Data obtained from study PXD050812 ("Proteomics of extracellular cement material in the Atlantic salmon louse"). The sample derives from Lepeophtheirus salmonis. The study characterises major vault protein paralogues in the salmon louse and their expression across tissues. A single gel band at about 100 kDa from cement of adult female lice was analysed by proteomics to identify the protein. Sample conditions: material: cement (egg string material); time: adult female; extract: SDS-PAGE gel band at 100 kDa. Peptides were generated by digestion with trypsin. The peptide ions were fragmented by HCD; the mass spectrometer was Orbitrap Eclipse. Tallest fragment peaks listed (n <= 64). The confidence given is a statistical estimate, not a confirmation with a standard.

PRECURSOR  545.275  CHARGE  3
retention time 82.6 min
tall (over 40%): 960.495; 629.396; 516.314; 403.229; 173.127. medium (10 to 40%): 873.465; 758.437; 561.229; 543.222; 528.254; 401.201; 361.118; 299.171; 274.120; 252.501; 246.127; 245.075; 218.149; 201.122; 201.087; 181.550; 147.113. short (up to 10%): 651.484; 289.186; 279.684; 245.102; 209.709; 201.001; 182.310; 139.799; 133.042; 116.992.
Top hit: SIAEC(+57.02)LSDELINAAK
Match probability: 99%
Chemical formula: C68H116N18O26S; Monoisotopic mass: 1632.8029 Da; Intensity explained: 84%
What each peak is:
y1	147.113
y2	218.149
y3	289.186
y4	403.229
y5	516.314
y6	629.396
y7	758.437
y8	873.465
y9	960.495
b2	201.122
b4	401.201
b5	561.229
b5-H2O	543.222
a2	173.127
int AE	201.087
int DE	245.075
int C(+57.02)L-CO	246.127
int C(+57.02)L	274.120
int INA	299.171
int AEC(+57.02)	361.118
Imm-C(cam)	133.042